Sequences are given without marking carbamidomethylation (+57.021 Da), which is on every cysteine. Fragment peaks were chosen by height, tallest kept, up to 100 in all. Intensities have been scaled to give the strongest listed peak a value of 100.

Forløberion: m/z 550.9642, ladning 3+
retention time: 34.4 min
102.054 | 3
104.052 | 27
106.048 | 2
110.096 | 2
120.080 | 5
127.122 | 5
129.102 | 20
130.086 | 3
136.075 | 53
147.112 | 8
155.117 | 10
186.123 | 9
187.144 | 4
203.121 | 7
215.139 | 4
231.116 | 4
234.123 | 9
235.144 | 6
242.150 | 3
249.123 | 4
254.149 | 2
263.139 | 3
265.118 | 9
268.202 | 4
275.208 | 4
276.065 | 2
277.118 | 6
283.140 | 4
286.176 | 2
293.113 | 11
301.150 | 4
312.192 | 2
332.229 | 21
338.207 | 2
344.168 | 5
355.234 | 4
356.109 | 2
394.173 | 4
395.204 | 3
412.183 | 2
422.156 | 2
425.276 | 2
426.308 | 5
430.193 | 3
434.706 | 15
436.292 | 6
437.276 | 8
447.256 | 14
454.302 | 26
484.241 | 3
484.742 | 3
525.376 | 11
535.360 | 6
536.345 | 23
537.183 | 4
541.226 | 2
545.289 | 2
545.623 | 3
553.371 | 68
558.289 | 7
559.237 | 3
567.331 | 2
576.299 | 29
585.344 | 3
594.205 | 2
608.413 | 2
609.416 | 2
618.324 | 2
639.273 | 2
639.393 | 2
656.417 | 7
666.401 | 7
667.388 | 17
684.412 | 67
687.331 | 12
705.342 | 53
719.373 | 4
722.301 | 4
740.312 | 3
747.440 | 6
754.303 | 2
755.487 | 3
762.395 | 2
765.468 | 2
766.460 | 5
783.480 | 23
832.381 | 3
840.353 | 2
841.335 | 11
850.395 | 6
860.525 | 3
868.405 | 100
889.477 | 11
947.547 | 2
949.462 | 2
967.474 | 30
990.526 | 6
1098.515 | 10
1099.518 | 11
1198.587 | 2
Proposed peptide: (+26.02)-KLSVVMVYEEDGKK (prob. 90%)
Precursor error: +0.6 ppm | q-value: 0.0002
Matched peaks: 147.11: y1 | 275.21: y2 | 332.23: y3 | 447.26: y4 | 576.30: y5 | 705.34: y6 | 868.41: y7 | 434.71: y7^2 | 967.47: y8 | 484.24: y8^2 | 1098.52: y9 | 155.12: b1 | 268.20: b2 | 355.23: b3 | 454.30: b4 | 553.37: b5 | 684.41: b6 | 783.48: b7 | 129.10: y1-18 | 130.09: y1-17 | 558.29: y5-18 | 687.33: y6-18 | 344.17: y6-18^2 | 850.40: y7-18 | 949.46: y8-18 | 338.21: b3-17 | 436.29: b4-18 | 437.28: b4-17 | 535.36: b5-18 | 536.35: b5-17 | 666.40: b6-18 | 667.39: b6-17 | 765.47: b7-18 | 766.46: b7-17 | 127.12: a1 | 426.31: a4 | 525.38: a5 | 656.42: a6 | 755.49: a7 | 545.29: parent-17^3 | 186.12: int GK | 203.12: int VM-28 | 231.12: int VM | 235.14: int VY-28 | 263.14: int VY | 265.12: int YE-28 | 286.18: int SVV | 293.11: int YE | 301.15: int DGK | 422.16: int YEE | 430.19: int EDGK | 537.18: int YEED | 102.05: immonium E | 104.05: immonium M | 136.08: immonium Y | 484.74: y8^2 13C | 545.62: parent-17^3 13C | 1099.52: y9 13C

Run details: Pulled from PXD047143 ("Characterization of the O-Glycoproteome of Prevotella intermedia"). Biological source: Prevotella intermedia ATCC 25611 = DSM 20706. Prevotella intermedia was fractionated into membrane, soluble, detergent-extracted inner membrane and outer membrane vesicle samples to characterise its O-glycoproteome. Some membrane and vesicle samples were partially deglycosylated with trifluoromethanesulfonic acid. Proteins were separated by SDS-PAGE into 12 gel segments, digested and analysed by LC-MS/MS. Digest: trypsin. The mass spectrometer was Orbitrap Fusion Lumos.